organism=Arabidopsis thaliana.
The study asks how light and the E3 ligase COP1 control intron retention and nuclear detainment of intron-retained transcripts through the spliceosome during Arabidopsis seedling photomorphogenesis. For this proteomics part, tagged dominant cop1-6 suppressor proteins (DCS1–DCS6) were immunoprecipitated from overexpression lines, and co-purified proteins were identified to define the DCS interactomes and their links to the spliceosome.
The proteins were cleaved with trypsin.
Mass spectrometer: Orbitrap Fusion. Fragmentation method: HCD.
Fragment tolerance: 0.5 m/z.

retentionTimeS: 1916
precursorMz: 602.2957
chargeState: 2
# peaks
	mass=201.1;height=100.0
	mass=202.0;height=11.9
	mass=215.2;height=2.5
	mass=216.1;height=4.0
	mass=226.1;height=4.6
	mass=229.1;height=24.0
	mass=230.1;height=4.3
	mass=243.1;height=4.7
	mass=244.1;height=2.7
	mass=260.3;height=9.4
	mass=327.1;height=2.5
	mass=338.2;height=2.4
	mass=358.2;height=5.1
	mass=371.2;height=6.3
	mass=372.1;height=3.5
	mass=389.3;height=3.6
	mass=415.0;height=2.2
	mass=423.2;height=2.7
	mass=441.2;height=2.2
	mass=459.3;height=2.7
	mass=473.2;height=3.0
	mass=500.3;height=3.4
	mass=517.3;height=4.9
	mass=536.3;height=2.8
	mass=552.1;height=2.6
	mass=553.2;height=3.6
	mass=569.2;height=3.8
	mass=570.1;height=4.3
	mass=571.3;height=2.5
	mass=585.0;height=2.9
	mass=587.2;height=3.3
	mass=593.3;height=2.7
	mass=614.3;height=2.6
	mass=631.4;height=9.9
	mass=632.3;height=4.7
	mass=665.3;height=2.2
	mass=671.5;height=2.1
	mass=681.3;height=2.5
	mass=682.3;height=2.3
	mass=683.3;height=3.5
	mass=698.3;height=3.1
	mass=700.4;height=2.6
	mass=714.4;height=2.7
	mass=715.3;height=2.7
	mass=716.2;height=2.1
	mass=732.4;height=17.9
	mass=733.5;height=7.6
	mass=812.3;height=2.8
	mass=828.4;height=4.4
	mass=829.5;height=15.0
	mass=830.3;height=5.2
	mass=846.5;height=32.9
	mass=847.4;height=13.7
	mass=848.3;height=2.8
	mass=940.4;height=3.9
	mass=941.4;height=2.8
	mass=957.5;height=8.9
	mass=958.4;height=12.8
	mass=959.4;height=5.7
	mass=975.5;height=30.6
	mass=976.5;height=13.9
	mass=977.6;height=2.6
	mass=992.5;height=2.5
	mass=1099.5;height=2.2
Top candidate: DLENTNQELK, 99%
Modifications: none | Chemical formula: C49H82N14O21 | Monoisotopic mass: 1202.5779 Da | Precursor mass error: -0.9 ppm | Intensity explained: 73% | Observed mass: 1202.577 Da
Annotation:
  201.1 a2
  229.1 b2
  260.3 y2
  358.2 b3
  371.2 y3-H2O
  389.3 y3
  500.3 y4-NH3
  517.3 y4
  614.3 y5-NH3
  631.4 y5
  632.3 y5 isotope
  714.4 y6-H2O
  732.4 y6
  733.5 y6 isotope
  828.4 y7-H2O
  829.5 y7-NH3
  830.3 y7-NH3 isotope
  846.5 y7
  847.4 y7 isotope
  957.5 y8-H2O
  958.4 y8-NH3
  959.4 y8-NH3 isotope
  975.5 y8
  976.5 y8 isotope